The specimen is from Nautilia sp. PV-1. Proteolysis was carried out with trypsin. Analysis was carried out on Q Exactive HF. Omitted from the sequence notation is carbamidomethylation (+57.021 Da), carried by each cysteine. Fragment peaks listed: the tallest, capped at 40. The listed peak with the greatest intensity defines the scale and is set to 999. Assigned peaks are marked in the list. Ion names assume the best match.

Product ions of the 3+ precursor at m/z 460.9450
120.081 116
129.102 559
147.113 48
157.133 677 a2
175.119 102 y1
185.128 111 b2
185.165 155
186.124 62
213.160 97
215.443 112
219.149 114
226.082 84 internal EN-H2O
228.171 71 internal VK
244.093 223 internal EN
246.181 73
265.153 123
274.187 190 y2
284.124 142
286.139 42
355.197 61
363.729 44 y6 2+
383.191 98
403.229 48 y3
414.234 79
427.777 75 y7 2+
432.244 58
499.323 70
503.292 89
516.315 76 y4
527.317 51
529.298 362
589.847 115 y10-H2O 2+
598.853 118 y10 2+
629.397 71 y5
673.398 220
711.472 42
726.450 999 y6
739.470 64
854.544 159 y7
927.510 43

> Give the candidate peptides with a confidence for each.
AIENVKPLLEVR, probability 99%

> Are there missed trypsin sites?
None.